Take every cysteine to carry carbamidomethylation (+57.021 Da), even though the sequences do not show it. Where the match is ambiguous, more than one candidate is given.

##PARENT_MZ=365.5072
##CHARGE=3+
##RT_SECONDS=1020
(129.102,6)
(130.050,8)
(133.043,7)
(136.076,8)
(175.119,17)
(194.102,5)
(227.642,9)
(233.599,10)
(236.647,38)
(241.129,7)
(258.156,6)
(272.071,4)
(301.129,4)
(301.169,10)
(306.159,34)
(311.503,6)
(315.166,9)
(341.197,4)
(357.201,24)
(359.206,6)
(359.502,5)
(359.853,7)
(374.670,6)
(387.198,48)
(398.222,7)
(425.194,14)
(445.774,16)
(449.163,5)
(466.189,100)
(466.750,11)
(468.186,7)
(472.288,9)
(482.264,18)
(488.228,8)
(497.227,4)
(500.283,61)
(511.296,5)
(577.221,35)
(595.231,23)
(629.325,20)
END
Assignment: TRELECMR, probability 0.99
PTMs: only the fixed ones
Formula: C42H75N15O15S2
Error: -1.0 ppm
Explained intensity: 66%
Bonds covered: 6 of 7
Observed mass: 1093.500 Da
Assigned peaks: 175.119 is y1; 306.159 is y2; 466.189 is y3; 233.599 is y3 2+; 595.231 is y4; 258.156 is b2; 387.198 is b3; 194.102 is b3 2+; 500.283 is b4; 629.325 is b5; 315.166 is b5 2+; 449.163 is y3-NH3; 577.221 is y4-H2O; 488.228 is y7-H2O 2+; 241.129 is b2-NH3; 359.206 is a3; 472.288 is a4; 359.502 is prec-H2O 3+; 133.043 is imm. C(cam)

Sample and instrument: The sample: run type: standard. Method used for fragmentation: HCD. These are synthetic peptides, not a digest.